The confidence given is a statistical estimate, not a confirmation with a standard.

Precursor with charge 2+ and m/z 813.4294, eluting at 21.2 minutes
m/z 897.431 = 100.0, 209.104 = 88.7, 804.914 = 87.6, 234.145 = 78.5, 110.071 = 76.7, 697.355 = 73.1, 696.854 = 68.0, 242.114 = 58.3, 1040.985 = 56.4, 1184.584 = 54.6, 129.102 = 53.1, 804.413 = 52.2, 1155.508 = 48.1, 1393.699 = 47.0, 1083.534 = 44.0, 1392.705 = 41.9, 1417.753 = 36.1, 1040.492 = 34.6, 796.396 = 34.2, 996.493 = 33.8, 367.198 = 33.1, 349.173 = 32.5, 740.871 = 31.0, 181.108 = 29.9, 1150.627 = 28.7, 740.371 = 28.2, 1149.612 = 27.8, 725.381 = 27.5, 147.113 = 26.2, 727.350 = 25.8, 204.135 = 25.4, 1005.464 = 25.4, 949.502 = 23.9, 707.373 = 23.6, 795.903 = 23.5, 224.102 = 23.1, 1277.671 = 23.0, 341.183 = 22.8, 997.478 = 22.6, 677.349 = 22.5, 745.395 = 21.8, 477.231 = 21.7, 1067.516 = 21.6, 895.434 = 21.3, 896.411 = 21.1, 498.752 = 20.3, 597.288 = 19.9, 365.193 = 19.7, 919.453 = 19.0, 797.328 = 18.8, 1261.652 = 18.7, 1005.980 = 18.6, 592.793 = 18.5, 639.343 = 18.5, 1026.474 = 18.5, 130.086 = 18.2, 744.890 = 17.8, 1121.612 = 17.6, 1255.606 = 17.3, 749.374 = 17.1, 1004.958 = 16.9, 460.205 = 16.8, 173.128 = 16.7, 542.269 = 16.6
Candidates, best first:
* HAGVWRIESIQDSK, probability 90%
Formula: C71H112N22O22; Calculated mass: 1624.8322 Da; Backbone bonds with an ion: 9 of 13; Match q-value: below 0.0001; Source protein: HNH Cas9-type domain-containing protein (Amuc_2010, B2UP49); Precursor neutral mass: 1624.844 Da; Order taken from the database: G3-V4, W5-R6, I7-E8, S9-I10
Fragment annotation: 147.113 -> y1, 234.145 -> y2, 349.173 -> y3, 477.231 -> y4, 677.349 -> y6, 1261.652 -> y10, 1417.753 -> y12, 744.890 -> y13++, 209.104 -> b2, 365.193 -> b4, 707.373 -> b6, 949.502 -> b8, 1149.612 -> b10, 1277.671 -> b11, 639.343 -> b11++, 1392.705 -> b12, 696.854 -> b12++, 740.371 -> b13++, 129.102 -> y1-H2O, 130.086 -> y1-NH3, 460.205 -> y4-NH3, 181.108 -> a2, 804.413 -> parent-H2O++, 804.914 -> parent-NH3++, 110.071 -> immonium H, 697.355 -> b12++ isotope, 740.871 -> b13++ isotope, 745.395 -> y13++ isotope, 1393.699 -> b12 isotope
Probable second peptide in the scan: GTTVADGHGVMEVTSVGDKTEYGK, charge 3, m/z 813.39; its peaks: 204.135 -> y2, 367.198 -> y3, 597.288 -> y5, 725.381 -> y6, 897.431 -> y8, 1026.474 -> b11, 1083.534 -> y10, 1155.508 -> b12, 1184.584 -> y11

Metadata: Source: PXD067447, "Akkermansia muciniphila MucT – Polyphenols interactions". Species sampled: Akkermansia muciniphila ATCC BAA-835. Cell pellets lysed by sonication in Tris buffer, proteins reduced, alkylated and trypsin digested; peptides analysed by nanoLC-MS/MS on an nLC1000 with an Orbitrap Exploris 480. Conditions of this sample: strain: MucT (ATCC BAA-835); material: cells; medium: basal medium; treatment: vehicle control; time: 12 h. Protein cleavage by trypsin. Data were collected with HCD fragmentation on Orbitrap Exploris 480.